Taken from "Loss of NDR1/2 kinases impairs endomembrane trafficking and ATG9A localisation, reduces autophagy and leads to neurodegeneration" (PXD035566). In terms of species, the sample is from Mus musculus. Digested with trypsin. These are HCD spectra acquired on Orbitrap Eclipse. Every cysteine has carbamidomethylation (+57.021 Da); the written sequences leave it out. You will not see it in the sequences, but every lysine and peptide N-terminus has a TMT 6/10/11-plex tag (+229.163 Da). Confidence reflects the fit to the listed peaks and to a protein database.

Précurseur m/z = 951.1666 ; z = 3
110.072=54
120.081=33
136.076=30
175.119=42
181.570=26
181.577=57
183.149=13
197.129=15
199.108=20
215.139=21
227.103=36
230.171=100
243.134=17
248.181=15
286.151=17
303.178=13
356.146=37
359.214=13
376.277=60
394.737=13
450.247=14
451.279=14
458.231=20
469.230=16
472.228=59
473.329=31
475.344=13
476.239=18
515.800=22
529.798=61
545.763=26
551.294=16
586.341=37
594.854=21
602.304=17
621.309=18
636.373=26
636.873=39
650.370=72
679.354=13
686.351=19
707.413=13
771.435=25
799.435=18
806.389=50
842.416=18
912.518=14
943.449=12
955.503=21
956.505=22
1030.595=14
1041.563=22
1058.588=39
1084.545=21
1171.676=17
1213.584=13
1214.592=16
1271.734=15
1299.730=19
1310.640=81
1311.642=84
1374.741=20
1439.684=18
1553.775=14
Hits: {"MDRALLELQLEPEELYQTFQR": 0.50, "MDRALLELQLEPEEIYQTFQR": 0.50}
These differ only by I and L, which have the same mass.
Neutral mass: 2850.478 Da
Matched peaks (first sequence):
y1: 175.119
y2: 303.178
y3: 450.247
y4: 551.294
y5: 679.354
y6: 842.416
y7: 955.503
y8: 1084.545
y9: 1213.584
y10: 1310.640
y11: 1439.684
b2: 476.239
b7: 1058.588
b7^2+: 529.798
b8: 1171.676
b8^2+: 586.341
b9: 1299.730
b9^2+: 650.370
b11^2+: 771.435
y2-17: 286.151
b2-18: 458.231
b4-17: 686.351
b5-17: 799.435
b6-17: 912.518
b7-17: 1041.563
a7: 1030.595
a9: 1271.734
int EP-28: 199.108
int LE-28: 215.139
int EP: 227.103
int LE: 243.134
int EPE: 356.146
int LEPE: 469.230
immonium F: 120.081
immonium Y: 136.076
whole tag: 230.171
y7 isotope: 956.505
y9 isotope: 1214.592
y10 isotope: 1311.642